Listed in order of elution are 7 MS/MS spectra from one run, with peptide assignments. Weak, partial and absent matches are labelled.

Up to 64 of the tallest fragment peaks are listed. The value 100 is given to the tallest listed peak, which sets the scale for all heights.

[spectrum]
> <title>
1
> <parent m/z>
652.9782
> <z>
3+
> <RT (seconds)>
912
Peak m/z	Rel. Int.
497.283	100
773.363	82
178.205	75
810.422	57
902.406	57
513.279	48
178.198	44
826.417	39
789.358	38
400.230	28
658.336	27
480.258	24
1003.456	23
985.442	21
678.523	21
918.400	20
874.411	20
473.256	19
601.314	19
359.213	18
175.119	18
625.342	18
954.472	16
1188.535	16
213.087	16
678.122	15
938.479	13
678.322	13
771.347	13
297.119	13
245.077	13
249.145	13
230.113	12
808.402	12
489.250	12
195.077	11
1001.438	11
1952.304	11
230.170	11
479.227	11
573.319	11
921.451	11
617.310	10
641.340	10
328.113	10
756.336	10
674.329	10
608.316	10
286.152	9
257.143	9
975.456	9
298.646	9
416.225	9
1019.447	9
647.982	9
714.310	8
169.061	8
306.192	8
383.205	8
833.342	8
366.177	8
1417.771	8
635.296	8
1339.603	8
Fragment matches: -
Best hit: no reliable match
Measured neutral mass: 1955.913 Da

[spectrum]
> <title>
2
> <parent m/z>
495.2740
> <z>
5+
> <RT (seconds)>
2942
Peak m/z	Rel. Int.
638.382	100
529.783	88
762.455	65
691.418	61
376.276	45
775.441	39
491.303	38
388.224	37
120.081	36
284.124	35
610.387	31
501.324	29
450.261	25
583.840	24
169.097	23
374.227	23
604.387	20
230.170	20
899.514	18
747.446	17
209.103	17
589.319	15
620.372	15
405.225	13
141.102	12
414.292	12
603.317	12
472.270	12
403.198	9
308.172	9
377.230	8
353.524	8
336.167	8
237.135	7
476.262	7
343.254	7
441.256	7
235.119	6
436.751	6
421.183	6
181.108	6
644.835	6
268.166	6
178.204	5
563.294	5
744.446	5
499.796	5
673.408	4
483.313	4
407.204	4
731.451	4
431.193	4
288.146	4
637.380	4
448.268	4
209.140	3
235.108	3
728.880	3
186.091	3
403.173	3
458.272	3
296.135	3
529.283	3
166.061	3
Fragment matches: [(120.081, "immonium F"), (141.102, "int PA-CO"), (169.097, "int PA"), (181.108, "int HA-CO"), (209.103, "int HA"), (209.140, "int VH-CO"), (230.170, "intact tag"), (235.119, "int HP"), (237.135, "int VH"), (268.166, "int PAV"), (284.124, "int PAD"), (296.135, "int ASH"), (308.172, "int AVH"), (343.254, "b1"), (353.524, "b8^3"), (376.276, "y1"), (388.224, "b5^2"), (405.225, "int PAVH"), (414.292, "b2"), (421.183, "int HPAD"), (431.193, "int PADF"), (436.751, "b6^2"), (441.256, "y6-H2O^2"), (450.261, "y6^2"), (472.270, "b7^2"), (476.262, "int PAVHA"), (483.313, "b3-H2O"), (491.303, "y2"), (499.796, "y7^2"), (501.324, "b3"), (529.783, "b8^2"), (563.294, "int PAVHAS"), (583.840, "y9^2"), (603.317, "b9^2"), (604.387, "y3"), (610.387, "a4"), (620.372, "b4-H2O"), (638.382, "b4"), (644.835, "b10-H2O^2"), (673.408, "y4-H2O"), (691.418, "y4"), (728.880, "b12-H2O^2"), (744.446, "y5-H2O"), (747.446, "a5"), (762.455, "y5"), (775.441, "b5"), (899.514, "y6")]
Best hit: [+229.1629]-LASHHPADFTPAVHASLDK[+229.1629] [0.99]
Precursor mass error: +0.4 ppm | Explained intensity: 90% | Cleavages seen: 17 of 18 | Measured neutral mass: 2471.334 Da

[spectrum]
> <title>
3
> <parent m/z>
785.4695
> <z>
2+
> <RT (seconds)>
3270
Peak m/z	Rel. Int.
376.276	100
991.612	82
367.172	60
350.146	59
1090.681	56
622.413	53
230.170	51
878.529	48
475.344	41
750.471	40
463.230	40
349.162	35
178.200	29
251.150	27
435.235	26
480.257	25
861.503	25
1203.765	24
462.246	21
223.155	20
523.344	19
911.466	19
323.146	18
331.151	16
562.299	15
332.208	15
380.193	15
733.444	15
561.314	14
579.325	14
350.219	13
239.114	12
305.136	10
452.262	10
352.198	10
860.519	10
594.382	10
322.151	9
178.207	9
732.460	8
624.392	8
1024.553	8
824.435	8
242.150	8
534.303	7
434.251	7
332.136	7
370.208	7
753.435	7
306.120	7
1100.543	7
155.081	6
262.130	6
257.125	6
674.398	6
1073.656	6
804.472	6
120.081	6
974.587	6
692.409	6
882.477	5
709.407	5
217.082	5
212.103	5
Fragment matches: [(120.081, "immonium F"), (212.103, "b2-H2O"), (223.155, "int HL-CO"), (230.170, "intact tag"), (239.114, "int TH"), (242.150, "int LQ"), (251.150, "int HL"), (257.125, "int QQ"), (349.162, "b3-H2O"), (350.146, "b3-NH3"), (350.219, "int HLV"), (352.198, "int THL"), (367.172, "b3"), (370.208, "int LQQ"), (376.276, "y1"), (452.262, "a4"), (462.246, "b4-H2O"), (463.230, "b4-NH3"), (475.344, "y2"), (480.257, "b4"), (561.314, "b5-H2O"), (562.299, "b5-NH3"), (579.325, "b5"), (622.413, "y3"), (674.398, "b6-H2O"), (692.409, "b6"), (732.460, "y4-H2O"), (733.444, "y4-NH3"), (750.471, "y4"), (861.503, "y5-NH3"), (878.529, "y5"), (974.587, "y6-NH3"), (991.612, "y6"), (1073.656, "y7-NH3"), (1090.681, "y7"), (1203.765, "y8")]
Best hit: QTHLVLQQFVK[+229.1629] [0.99]
Precursor mass error: +0.2 ppm | Explained intensity: 76% | Cleavages seen: 8 of 10 | Protein match: Cytochrome P450 2J5 (Cyp2j5, O54749) | Measured neutral mass: 1568.924 Da

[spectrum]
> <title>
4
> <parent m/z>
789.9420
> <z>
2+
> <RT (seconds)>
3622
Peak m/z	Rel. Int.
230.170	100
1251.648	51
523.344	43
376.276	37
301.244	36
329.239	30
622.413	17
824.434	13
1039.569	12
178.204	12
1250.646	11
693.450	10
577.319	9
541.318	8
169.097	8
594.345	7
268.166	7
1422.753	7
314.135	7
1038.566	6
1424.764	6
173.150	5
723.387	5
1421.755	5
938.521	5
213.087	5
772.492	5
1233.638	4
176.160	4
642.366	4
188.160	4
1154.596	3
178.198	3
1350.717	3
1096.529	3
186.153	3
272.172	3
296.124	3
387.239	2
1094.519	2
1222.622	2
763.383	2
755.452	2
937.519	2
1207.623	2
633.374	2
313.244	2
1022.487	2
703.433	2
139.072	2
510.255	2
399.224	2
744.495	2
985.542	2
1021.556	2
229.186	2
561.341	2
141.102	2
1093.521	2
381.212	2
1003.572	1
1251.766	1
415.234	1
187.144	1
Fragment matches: [(230.170, "intact tag"), (296.124, "int PDT-H2O"), (301.244, "a1"), (314.135, "int PDT"), (329.239, "b1"), (376.276, "y1"), (541.318, "b3"), (577.319, "y2-NH3"), (594.345, "y2"), (642.366, "b4"), (723.387, "y3"), (755.452, "b5"), (824.434, "y4"), (937.519, "y5"), (985.542, "b7"), (1038.566, "y6"), (1250.646, "y8")]
Best hit: [+229.1629]-VPDTITEW[+31.9898]K[+229.1629] [0.90]
Precursor mass error: -0.8 ppm | Explained intensity: 51% | Cleavages seen: 7 of 8 | Measured neutral mass: 1577.869 Da

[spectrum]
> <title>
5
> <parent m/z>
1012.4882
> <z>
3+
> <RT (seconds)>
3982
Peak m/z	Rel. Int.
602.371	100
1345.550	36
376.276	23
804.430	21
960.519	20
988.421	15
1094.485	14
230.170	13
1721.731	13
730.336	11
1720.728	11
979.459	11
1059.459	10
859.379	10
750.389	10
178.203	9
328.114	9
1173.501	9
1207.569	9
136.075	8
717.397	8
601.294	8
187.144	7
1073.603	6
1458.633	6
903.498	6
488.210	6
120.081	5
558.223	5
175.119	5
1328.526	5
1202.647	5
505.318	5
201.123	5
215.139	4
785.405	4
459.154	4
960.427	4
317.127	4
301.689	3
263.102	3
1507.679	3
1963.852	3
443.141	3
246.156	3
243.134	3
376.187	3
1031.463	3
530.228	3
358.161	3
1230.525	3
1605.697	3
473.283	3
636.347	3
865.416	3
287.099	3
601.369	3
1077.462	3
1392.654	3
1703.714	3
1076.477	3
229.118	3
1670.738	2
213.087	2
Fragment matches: [(120.081, "immonium F"), (201.123, "int DI-CO"), (213.087, "int DP"), (215.139, "int EI-CO"), (229.118, "int DI"), (230.170, "intact tag"), (243.134, "int EI"), (263.102, "int FD"), (287.099, "int NGD"), (301.689, "y3^2"), (358.161, "int DEI"), (376.187, "int DIF"), (376.276, "y1"), (488.210, "b4"), (505.318, "y2"), (530.228, "b9^2"), (601.294, "b5"), (602.371, "y3"), (717.397, "y4"), (730.336, "b6"), (804.430, "y5"), (859.379, "b7"), (903.498, "y6"), (960.427, "a8"), (960.519, "y7"), (988.421, "b8"), (1031.463, "a9"), (1059.459, "b9"), (1073.603, "y8"), (1173.501, "b10"), (1202.647, "y9"), (1230.525, "b11"), (1328.526, "b12-NH3"), (1345.550, "b12"), (1458.633, "b13"), (1605.697, "b14"), (1703.714, "b15-NH3"), (1720.728, "b15"), (1721.731, "b15 13C")]
Best hit: SRDEIEEEANGDIFDIEIGVSDPEK[+229.1629] [0.99]
Precursor mass error: -1.0 ppm | Explained intensity: 75% | Cleavages seen: 21 of 24 | Protein match: Sorting nexin-2 (Snx2, Q9CWK8) | Measured neutral mass: 3034.443 Da

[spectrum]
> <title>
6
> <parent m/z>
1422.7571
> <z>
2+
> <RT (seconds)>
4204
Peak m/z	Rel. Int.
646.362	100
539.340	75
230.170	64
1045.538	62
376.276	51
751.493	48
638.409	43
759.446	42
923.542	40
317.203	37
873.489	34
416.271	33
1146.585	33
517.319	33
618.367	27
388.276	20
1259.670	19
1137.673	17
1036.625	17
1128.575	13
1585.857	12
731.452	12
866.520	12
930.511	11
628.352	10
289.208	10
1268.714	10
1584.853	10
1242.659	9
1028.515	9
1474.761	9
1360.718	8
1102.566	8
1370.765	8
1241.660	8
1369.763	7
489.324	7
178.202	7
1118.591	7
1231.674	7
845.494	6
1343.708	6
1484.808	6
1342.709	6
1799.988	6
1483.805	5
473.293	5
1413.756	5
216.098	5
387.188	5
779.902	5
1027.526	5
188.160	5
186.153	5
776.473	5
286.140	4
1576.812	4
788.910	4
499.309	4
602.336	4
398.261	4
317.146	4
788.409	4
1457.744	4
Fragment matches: [(216.098, "int TN"), (230.170, "intact tag"), (286.140, "int LGD"), (289.208, "a1"), (317.146, "int TNT"), (317.203, "b1"), (376.276, "y1"), (387.188, "int GDTI"), (388.276, "a2"), (398.261, "b2-H2O"), (416.271, "b2"), (489.324, "a3"), (499.309, "b3-H2O"), (517.319, "b3"), (539.340, "y2"), (618.367, "a4"), (628.352, "b4-H2O"), (638.409, "y3"), (646.362, "b4"), (731.452, "a5"), (751.493, "y4"), (759.446, "b5"), (845.494, "a6"), (866.520, "y5"), (873.489, "b6"), (923.542, "y6"), (930.511, "b7"), (1027.526, "b8-H2O"), (1028.515, "b8-NH3"), (1036.625, "y7"), (1045.538, "b8"), (1118.591, "a9"), (1128.575, "b9-H2O"), (1137.673, "y8"), (1146.585, "b9"), (1231.674, "a10"), (1241.660, "b10-H2O"), (1242.659, "b10-H2O 13C"), (1259.670, "b10"), (1268.714, "y9"), (1342.709, "b11-H2O"), (1343.708, "b11-H2O 13C"), (1360.718, "b11"), (1369.763, "y10"), (1370.765, "y10 13C"), (1413.756, "precursor-NH3^2"), (1457.744, "b12-NH3"), (1474.761, "b12"), (1483.805, "y11"), (1484.808, "y11 13C"), (1584.853, "y12"), (1585.857, "y12 13C")]
Best hit: [+229.1629]-SVTELNGDTITNTMTLGDIVYK[+229.1629] as its M+1 isotope [0.90]
Explained intensity: 94% | Cleavages seen: 21 of 21 | Protein match: Fatty acid-binding protein, liver (Fabp1, P12710) | Measured neutral mass: 2843.500 Da (M+1 peak)

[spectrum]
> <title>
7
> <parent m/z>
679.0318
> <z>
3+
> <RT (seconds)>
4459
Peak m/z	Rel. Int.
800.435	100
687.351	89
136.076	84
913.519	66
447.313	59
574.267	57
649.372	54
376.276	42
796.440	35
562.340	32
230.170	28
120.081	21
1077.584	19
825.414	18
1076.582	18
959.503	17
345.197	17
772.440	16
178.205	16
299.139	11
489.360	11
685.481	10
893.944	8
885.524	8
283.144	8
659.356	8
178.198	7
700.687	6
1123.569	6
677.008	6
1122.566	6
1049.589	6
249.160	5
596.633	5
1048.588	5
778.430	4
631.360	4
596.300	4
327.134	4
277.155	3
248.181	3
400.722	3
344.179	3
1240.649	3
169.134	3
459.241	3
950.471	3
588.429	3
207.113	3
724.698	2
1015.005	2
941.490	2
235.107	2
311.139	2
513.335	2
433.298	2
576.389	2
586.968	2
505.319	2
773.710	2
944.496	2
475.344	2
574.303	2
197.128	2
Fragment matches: [(120.081, "immonium F"), (136.076, "immonium Y"), (207.113, "int FS-CO"), (230.170, "intact tag"), (235.107, "int FS"), (249.160, "int LY-CO"), (277.155, "int LY"), (283.144, "int YF-CO"), (299.139, "int YY-CO"), (311.139, "int YF"), (327.134, "int YY"), (345.197, "b1"), (376.276, "y1"), (447.313, "y2"), (459.241, "b2"), (562.340, "y3"), (574.267, "b3"), (631.360, "y4-H2O"), (649.372, "y4"), (659.356, "a4"), (687.351, "b4"), (772.440, "a5"), (778.430, "y5-H2O"), (796.440, "y5"), (800.435, "b5"), (885.524, "a6"), (913.519, "b6"), (941.490, "y6-H2O"), (959.503, "y6"), (1048.588, "a7"), (1049.589, "a7 13C"), (1076.582, "b7"), (1077.584, "b7 13C"), (1122.566, "y7"), (1123.569, "y7 13C")]
Best hit: [+229.1629]-N[+0.9840]NDLILYYFSDAK[+229.1629] [0.95]
Precursor mass error: +1.0 ppm | Explained intensity: 86% | Cleavages seen: 12 of 12 | Protein match: Long-chain-fatty-acid--CoA ligase 5 (Acsl5, Q8JZR0) | Measured neutral mass: 2034.074 Da

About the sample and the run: In terms of species, the sample is from Mus musculus. Study of how liver-specific loss of the biotin ligase Hlcs, which removes all biotin-dependent carboxylation, changes the liver proteome. Livers of 24 h fasted Hlcs floxed mice injected with eGFP (control) or iCre virus were pooled in one TMT 10-plex set and fractionated into 24 fractions. Sample conditions: run type: fraction series; material: liver; genotype: Hlcs floxed; time: 24 h fasted; tmt mix: eGFP-injected control and iCre-injected Hlcs liver knockout; fraction: 6. Proteins were proteolysed with trypsin. The fragmentation method was HCD, and the measurements were made on Orbitrap Fusion Lumos.